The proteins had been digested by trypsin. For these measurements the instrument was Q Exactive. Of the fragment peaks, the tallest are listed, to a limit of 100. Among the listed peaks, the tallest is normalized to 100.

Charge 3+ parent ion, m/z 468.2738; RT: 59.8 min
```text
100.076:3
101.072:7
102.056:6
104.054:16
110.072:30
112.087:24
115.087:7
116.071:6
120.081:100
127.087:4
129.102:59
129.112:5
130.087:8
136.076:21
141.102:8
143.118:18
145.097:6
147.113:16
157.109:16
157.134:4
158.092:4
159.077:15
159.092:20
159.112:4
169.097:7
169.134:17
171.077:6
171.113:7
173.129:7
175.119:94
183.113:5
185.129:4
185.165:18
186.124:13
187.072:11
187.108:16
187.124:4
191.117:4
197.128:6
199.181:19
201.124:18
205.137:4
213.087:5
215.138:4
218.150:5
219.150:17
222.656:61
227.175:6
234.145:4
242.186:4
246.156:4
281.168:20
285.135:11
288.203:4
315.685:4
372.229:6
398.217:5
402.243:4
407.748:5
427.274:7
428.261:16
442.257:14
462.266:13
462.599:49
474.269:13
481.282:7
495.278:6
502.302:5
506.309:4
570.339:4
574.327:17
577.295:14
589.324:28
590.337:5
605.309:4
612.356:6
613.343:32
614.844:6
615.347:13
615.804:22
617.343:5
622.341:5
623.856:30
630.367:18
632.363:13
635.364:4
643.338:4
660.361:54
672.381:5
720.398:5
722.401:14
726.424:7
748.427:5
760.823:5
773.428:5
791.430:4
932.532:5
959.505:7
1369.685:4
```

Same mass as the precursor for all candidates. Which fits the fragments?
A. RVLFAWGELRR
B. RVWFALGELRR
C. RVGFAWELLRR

Option B.

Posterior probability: 0.99
Marked peaks: 102.056 is immonium E, 112.087 is immonium R-NH3, 120.081 is b2-NH3 2+, 129.112 is a1, 143.118 is internal LG-CO, 157.109 is y1-H2O, 157.134 is internal AL-CO, 158.092 is y1-NH3, 159.077 is internal GE-CO, 159.092 is immonium W, 171.113 is internal LG, 175.119 is y1, 185.129 is internal AL, 187.072 is internal GE, 222.656 is y3 2+, 315.685 is y5 2+, 372.229 is y6 2+, 407.748 is y7 2+, 427.274 is y3-NH3, 442.257 is b3, 462.266 is precursor-H2O 3+, 462.599 is precursor-NH3 3+, 481.282 is y8 2+, 574.327 is y9 2+, 589.324 is b4, 612.356 is y5-H2O, 613.343 is y5-NH3, 614.844 is b10 2+, 615.347 is y10-NH3 2+, 623.856 is y10 2+, 630.367 is y5, 632.363 is a5, 643.338 is b5-NH3, 660.361 is b5, 726.424 is y6-NH3, 959.505 is b8